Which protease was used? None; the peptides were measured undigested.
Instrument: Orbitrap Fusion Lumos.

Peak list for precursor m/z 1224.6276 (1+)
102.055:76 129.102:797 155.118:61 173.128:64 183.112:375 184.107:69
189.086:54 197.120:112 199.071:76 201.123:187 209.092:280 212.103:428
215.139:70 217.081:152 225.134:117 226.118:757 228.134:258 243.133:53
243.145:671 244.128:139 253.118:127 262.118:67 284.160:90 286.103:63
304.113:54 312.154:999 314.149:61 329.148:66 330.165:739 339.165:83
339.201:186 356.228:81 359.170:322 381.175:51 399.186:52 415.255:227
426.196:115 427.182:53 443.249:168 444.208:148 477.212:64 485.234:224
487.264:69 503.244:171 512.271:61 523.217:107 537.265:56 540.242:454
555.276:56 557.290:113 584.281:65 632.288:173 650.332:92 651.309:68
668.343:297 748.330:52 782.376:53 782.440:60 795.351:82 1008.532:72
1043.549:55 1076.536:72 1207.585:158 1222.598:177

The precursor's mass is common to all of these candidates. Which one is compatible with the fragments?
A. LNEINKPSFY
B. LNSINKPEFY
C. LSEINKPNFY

LSEINKPNFY, option C.

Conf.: 99%
Annotation: 102.055 = immonium E, 173.128 = a2, 201.123 = b2, 329.148 = y2, 330.165 = b3, 356.228 = int(INK), 359.170 = int(PNF), 415.255 = a4, 443.249 = b4, 444.208 = int(SEIN), 487.264 = int(KPNF), 540.242 = y4, 557.290 = b5, 651.309 = y5-17, 668.343 = y5, 782.376 = y6, 782.440 = b7, 1043.549 = b9, 1207.585 = precursor-17